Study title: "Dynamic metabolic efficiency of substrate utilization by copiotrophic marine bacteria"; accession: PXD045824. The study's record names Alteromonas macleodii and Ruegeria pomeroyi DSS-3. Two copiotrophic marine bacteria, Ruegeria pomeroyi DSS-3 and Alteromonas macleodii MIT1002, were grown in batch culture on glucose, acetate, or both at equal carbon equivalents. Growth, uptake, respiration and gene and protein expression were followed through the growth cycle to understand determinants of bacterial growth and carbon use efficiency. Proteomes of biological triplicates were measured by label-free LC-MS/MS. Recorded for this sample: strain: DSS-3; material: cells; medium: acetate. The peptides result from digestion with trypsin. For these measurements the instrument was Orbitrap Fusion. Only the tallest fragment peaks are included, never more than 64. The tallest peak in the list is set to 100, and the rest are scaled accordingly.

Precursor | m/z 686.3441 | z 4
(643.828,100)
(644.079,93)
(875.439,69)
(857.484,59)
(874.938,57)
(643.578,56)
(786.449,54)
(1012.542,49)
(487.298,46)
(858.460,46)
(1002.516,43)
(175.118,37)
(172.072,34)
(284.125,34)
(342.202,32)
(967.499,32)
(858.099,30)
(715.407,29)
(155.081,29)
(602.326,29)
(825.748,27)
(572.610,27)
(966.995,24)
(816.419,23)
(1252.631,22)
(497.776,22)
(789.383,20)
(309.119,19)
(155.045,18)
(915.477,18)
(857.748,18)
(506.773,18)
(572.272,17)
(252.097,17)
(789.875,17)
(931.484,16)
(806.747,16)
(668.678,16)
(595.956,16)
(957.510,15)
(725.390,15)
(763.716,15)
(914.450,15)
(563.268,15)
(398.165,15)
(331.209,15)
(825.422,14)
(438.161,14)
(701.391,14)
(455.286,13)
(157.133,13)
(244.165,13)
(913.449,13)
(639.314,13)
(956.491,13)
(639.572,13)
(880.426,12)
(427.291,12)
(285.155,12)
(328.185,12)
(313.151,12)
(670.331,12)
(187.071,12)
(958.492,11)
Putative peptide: GNPGENGLAALPGREDEAHAAIDQAIR (almost certain)
Mods: none
Theoretical neutral mass: 2741.3481 Da
Explained intensity: 57%
Backbone bonds with an ion: 14 of 26
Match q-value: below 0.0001
Protein match: Hydroxypyruvate isomerase, putative (SPO2563, Q5LQC9)
Location: 64-90
Order not fixed by the main ion series: G1-N2, G4-N6, G7-L8, P12-A18, Q24-I26
Peak identities: [(155.05, "b2-NH3"), (155.08, "internal PG"), (172.07, "b2"), (175.12, "y1"), (187.07, "internal GE"), (252.10, "b3-NH3"), (284.13, "internal PGE"), (285.16, "internal NGL"), (309.12, "b4-NH3"), (398.17, "internal NPGE"), (438.16, "b5-NH3"), (487.30, "y4"), (497.78, "y9 2+"), (602.33, "y5"), (643.58, "y25 4+"), (643.83, "b14-H2O 2+"), (668.68, "y19 3+"), (715.41, "y6"), (725.39, "y21 3+"), (786.45, "y7"), (789.38, "y14-NH3 2+"), (825.42, "y24 3+"), (857.48, "y8"), (874.94, "y16 2+"), (875.44, "y16 2+ M+1"), (931.48, "y17 2+"), (958.49, "y18-NH3 2+"), (967.00, "y18 2+"), (967.50, "y18 2+ M+1"), (1002.52, "y19 2+")]